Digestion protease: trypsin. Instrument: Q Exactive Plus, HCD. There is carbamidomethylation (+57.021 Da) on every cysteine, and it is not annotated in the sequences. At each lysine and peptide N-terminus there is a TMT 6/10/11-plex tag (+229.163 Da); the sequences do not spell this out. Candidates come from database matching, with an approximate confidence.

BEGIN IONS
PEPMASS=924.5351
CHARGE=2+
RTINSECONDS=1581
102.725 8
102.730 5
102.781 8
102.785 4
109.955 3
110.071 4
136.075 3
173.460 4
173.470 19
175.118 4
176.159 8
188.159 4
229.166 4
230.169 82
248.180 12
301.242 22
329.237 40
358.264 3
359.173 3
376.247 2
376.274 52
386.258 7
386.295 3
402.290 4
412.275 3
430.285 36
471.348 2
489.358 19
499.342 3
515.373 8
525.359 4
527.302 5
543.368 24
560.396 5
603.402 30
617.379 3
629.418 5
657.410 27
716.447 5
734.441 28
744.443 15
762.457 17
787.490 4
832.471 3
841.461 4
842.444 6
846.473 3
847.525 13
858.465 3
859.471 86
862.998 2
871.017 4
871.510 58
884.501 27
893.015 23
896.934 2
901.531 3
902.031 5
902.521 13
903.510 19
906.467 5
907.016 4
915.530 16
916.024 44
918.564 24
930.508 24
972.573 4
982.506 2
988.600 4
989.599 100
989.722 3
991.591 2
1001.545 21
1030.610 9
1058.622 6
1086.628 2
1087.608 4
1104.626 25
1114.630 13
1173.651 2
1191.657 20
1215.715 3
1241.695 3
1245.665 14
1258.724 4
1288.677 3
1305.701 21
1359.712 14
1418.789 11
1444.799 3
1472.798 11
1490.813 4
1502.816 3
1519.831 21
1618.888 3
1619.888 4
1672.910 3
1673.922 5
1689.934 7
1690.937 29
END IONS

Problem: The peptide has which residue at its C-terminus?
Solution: Lysine, K.

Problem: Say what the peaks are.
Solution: 376.274 -> y1, 489.358 -> y2, 603.402 -> y3, 734.441 -> y4, 847.525 -> y5, 918.564 -> y6, 989.599 -> y7, 1104.626 -> y8, 1191.657 -> y9, 1305.701 -> y10, 1418.789 -> y11, 1519.831 -> y12, 329.237 -> b1, 430.285 -> b2, 543.368 -> b3, 657.410 -> b4, 744.443 -> b5, 859.471 -> b6, 930.508 -> b7, 1001.545 -> b8, 1114.630 -> b9, 1245.665 -> b10, 1359.712 -> b11, 1472.798 -> b12, 358.264 -> y1-18, 471.348 -> y2-18, 901.531 -> y6-17, 972.573 -> y7-17, 1087.608 -> y8-17, 1173.651 -> y9-18, 1288.677 -> y10-17, 1502.816 -> y12-17, 412.275 -> b2-18, 525.359 -> b3-18, 841.461 -> b6-18, 842.444 -> b6-17, 301.242 -> a1, 402.290 -> a2, 515.373 -> a3, 629.418 -> a4, 716.447 -> a5, 1086.628 -> a9, 1444.799 -> a12, 915.530 -> precursor-18^2, 916.024 -> precursor-17^2, 359.173 -> int. LMN, 230.169 -> whole tag

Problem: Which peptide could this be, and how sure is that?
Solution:
  VTLNSN[Deamidated]AALMNIK 99%

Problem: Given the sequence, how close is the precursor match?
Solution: The m/z should be 924.5369 in theory, so the error is -1.9 ppm.

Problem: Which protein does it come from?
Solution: peptidylprolyl isomerase (CTHT_0046150, G0S9J9, Chaetomium thermophilum), residues 280 to 292.